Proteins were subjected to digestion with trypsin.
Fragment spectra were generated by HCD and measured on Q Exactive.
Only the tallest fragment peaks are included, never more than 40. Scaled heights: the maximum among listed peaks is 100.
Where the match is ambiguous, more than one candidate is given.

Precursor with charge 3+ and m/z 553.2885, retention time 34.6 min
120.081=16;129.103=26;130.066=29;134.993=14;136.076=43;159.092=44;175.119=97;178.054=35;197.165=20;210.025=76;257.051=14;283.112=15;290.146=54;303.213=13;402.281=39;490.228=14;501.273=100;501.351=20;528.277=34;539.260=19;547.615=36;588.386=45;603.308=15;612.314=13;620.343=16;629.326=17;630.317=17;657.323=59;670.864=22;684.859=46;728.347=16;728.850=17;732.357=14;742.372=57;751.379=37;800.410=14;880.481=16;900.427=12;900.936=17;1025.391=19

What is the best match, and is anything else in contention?
RLEEEIRELAEDR
Certainty: confident, 99%

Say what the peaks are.
501.273 (y8 2+); 175.119 (y1); 657.323 (b5); 742.372 (b12 2+); 290.146 (y2); 684.859 (b11 2+); 751.379 (y12 2+); 547.615 (precursor-NH3 3+); 528.277 (b4); 629.326 (a5); 630.317 (y10 2+); 620.343 (b10 2+); 603.308 (y5); 732.357 (y6); 490.228 (y4)

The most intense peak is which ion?
At m/z 501.273: y8 2+, corresponding to the last 8 residues (IRELAEDR), charge 2+.